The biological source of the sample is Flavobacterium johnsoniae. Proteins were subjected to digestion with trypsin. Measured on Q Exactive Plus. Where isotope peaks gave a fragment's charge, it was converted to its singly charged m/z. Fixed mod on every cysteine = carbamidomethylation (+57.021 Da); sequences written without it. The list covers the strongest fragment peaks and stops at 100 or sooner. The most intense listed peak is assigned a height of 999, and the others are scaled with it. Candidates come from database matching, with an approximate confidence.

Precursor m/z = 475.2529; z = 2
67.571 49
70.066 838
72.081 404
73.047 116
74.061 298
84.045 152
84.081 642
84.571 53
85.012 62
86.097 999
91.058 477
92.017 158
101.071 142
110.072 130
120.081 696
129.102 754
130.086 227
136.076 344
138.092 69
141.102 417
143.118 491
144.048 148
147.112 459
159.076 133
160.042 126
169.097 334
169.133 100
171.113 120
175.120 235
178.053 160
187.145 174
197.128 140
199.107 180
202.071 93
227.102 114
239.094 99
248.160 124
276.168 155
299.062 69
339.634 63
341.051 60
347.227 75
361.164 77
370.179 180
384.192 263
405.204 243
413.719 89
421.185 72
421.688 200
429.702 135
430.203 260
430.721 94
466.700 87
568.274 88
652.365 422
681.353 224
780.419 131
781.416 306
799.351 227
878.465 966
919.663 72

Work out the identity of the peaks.
147.11 (y(1)) | 248.16 (y(2)) | 347.23 (y(3)) | 652.37 (y(6)) | 878.47 (y(8)) | 169.10 (b(2)) | 129.10 (y(1)-H2O) | 130.09 (y(1)-NH3) | 141.10 (a(2)) | 70.07 (immonium P) | 72.08 (immonium V) | 74.06 (immonium T) | 84.05 (immonium E-H2O) | 84.08 (immonium K-NH3) | 120.08 (immonium F)

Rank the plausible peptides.
APEGFTVTK (99%)

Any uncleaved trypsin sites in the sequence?
No, none.

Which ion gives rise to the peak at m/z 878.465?
Ion y(8) is the peak at m/z 878.465: the last 8 residues (PEGFTVTK), charge 1+.